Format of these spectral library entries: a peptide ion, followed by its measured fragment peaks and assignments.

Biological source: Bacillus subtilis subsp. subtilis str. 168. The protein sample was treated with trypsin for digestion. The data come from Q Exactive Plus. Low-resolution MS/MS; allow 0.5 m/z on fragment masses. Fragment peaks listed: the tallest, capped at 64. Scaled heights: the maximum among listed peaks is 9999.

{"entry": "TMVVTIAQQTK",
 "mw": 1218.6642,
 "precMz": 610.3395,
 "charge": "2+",
 "mass_to_charge": [205.1,233.0,248.3,267.1,281.2,285.0,287.1,314.3,332.1,355.1,358.1,359.2,376.2,403.2,413.3,415.2,430.5,431.1,444.7,485.5,486.4,494.5,504.4,514.3,528.1,532.2,544.0,557.3,570.6,575.3,626.7,627.3,645.3,660.4,670.4,680.3,688.4,698.2,716.3,759.2,760.1,771.6,772.6,778.4,779.5,789.5,826.3,830.7,844.4,870.4,871.5,888.5,889.5,892.7,954.4,969.6,970.6,972.4,987.5,990.5,991.5,1055.3,1073.3,1074.4],
 "rel": [975,2903,578,773,196,312,339,387,2785,2741,495,436,1457,630,334,302,298,1711,660,867,909,854,4946,892,1394,1168,580,699,379,9999,347,3281,1900,371,329,260,3667,3830,2265,328,256,698,221,276,252,9272,774,234,1157,752,558,8334,360,187,595,665,615,657,5400,680,218,1070,2871,415],
 "label": ["a2","b2","","","","","","","b3","","y3-H2O","","y3","a4","b4-H2O","","","b4","y8++","","","y9++","y4","b5-H2O","","b5","","y5-H2O","","y5","","b6-H2O","b6","","y6-H2O","","y6","b7-H2O","b7","","","","","","","y7","b8-H2O","","b8","y8-H2O","","y8","y8 iso1","","b9-H2O","y9-H2O","","b9","y9","","","","",""]}
Confidence in the match: 99%

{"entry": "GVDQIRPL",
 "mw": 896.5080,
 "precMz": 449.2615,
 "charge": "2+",
 "mass_to_charge": [129.1,147.1,151.1,157.1,183.2,186.0,188.0,198.2,202.0,204.2,211.2,225.1,229.1,230.3,231.2,233.2,235.1,236.2,239.0,242.2,243.3,244.1,244.8,246.1,249.1,272.2,287.1,299.3,303.2,305.0,307.2,322.9,345.2,362.7,371.3,385.3,403.1,405.1,413.2,421.2,478.2,485.3,496.3,498.4,499.5,513.2,550.6,610.3,612.6,613.6,617.8,626.4,627.4,651.4,669.4,670.6,683.5,723.7,724.5,741.5,742.6,755.2,765.4,783.6],
 "rel": [344,627,318,1063,157,394,222,233,185,1099,340,242,4504,388,195,210,574,240,257,169,430,972,282,350,236,734,1296,708,810,1306,1362,825,1214,1522,4284,6552,1691,1199,2636,2304,929,455,1698,3523,356,2614,191,274,381,176,177,2082,666,405,9999,1202,255,341,208,4052,315,162,351,219],
 "label": ["a2","","","b2","","","","","","","y2-H2O","","y2","","","","","","","","","a3","","","","b3","","","","","","","","","y6++","y3","","","","","","a5","b5-NH3","y4","y4 iso1","b5","","","","","","y5","y5 iso1","b6-H2O","b6","b6 iso1","","","y6-NH3","y6","y6 iso1","","",""]}
Confidence in the match: 99%